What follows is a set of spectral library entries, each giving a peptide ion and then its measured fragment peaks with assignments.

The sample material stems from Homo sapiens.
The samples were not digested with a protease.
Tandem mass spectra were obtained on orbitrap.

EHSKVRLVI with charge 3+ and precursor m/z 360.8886
    83.700 = 5
    83.713 = 5
    83.720 = 3
    84.045 = 3 = immonium E-18
    84.081 = 3 = immonium K-17
    86.097 = 58 = immonium L/I
    88.076 = 2
    89.060 = 2
    102.055 = 3 = a1
    105.191 = 1
    110.072 = 4 = immonium H
    120.081 = 5
    129.102 = 3
    130.778 = 2
    130.788 = 3
    130.803 = 7
    130.812 = 3
    130.824 = 1
    132.102 = 14 = y1
    133.086 = 2
    136.076 = 1
    151.052 = 1
    160.069 = 3
    166.086 = 1
    195.078 = 1
    221.103 = 6
    249.098 = 11 = b2-18
    267.109 = 6 = b2
    268.833 = 2
    298.322 = 2
    303.637 = 1
    317.122 = 6
    325.211 = 1
    328.234 = 5
    336.130 = 4 = b3-18
    343.223 = 2
    345.168 = 3
    348.881 = 1
    416.251 = 2
    425.749 = 2 = b7^2
    432.232 = 3
    476.309 = 1 = y8^2
    500.356 = 2 = y4
    596.423 = 2
    599.422 = 3 = y5
    655.460 = 2
    683.455 = 11
    719.394 = 17 = b6-18
    786.472 = 2
    804.484 = 19
    814.470 = 2
    814.551 = 2 = y7
    820.514 = 5
    822.494 = 5
    832.477 = 17 = b7-18
    885.542 = 9
    903.552 = 100
    913.537 = 8
    921.561 = 14 = a8
    931.546 = 25 = b8-18
    949.557 = 10 = b8
    951.611 = 2 = y8
    1016.633 = 4
    1062.641 = 15
Confidence in the match: 0.99

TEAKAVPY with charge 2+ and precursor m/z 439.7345
    120.081 = 21
    129.103 = 63
    136.076 = 16 = immonium Y
    140.071 = 18
    143.118 = 3
    155.118 = 8
    158.082 = 3
    168.066 = 9
    173.093 = 6 = internal EA-28
    175.120 = 7
    182.082 = 7 = y1
    183.113 = 6
    183.150 = 5
    185.093 = 11
    200.140 = 26 = internal AK
    201.088 = 4 = internal EA
    203.103 = 55 = a2
    210.124 = 3
    213.088 = 4 = b2-18
    226.156 = 6
    228.135 = 5
    231.098 = 33 = b2
    253.167 = 8
    264.146 = 5
    271.177 = 8 = internal AKA
    279.135 = 100 = y2
    284.126 = 3 = b3-18
    297.194 = 4
    299.208 = 14 = internal KAV
    302.135 = 11 = b3
    309.156 = 4
    317.146 = 5
    325.188 = 5
    327.204 = 30
    329.182 = 3 = internal EAK
    342.251 = 13
    353.220 = 3
    363.251 = 3
    367.139 = 4
    368.230 = 4
    370.246 = 16 = internal AKAV
    382.209 = 6
    399.793 = 3
    400.221 = 8 = internal EAKA
    421.185 = 3
    421.833 = 5
    430.230 = 11 = b4
    432.222 = 19
    437.291 = 4
    473.275 = 4 = a5
    481.279 = 6
    483.258 = 26 = b5-18
    499.289 = 11
    501.268 = 41 = b5
    527.284 = 5
    531.290 = 11
    568.275 = 6
    572.343 = 12 = a6
    582.329 = 5 = b6-18
    598.321 = 9
    600.336 = 23 = b6
    669.396 = 9
    678.361 = 6
    879.318 = 11
Confidence in the match: 0.99

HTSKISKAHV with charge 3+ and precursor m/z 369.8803
    129.103 = 100
    136.076 = 5
    140.071 = 6
    161.092 = 6
    166.098 = 9
    175.119 = 11
    181.109 = 6
    183.113 = 9
    185.093 = 5
    192.077 = 5
    193.109 = 4
    204.019 = 5
    209.104 = 25
    209.140 = 5
    211.119 = 9 = a2
    216.135 = 12
    221.104 = 9 = b2-18
    234.099 = 5
    237.135 = 6 = y2-18
    239.115 = 47 = b2
    255.146 = 46 = y2
    260.115 = 5
    261.164 = 10
    269.161 = 5
    271.159 = 5 = y5^2
    282.121 = 7
    290.056 = 5
    308.136 = 7 = b3-18
    308.172 = 6 = y3-18
    311.147 = 20
    326.147 = 7 = b3
    326.183 = 20 = y3
    365.195 = 6
    389.168 = 17
    396.236 = 21
    402.274 = 6
    412.255 = 7
    424.231 = 31 = internal SKAH
    430.268 = 5 = internal TSKI
    436.229 = 18 = b4-18
    442.242 = 11
    453.222 = 6
    454.242 = 16 = b4
    454.278 = 5 = y4
    501.326 = 17
    509.320 = 6
    522.300 = 7
    523.303 = 7 = y5-18
    537.315 = 7
    539.332 = 25 = a5
    541.311 = 45 = y5
    549.315 = 15 = b5-18
    567.327 = 13 = b5
    654.397 = 11 = y6
    713.406 = 8
    731.417 = 9
    738.443 = 9
    814.456 = 13
    944.546 = 19
    962.555 = 8 = a9
    972.537 = 10 = b9-18
    990.553 = 6 = b9
    1008.581 = 7
    1025.547 = 11
Confidence in the match: 0.99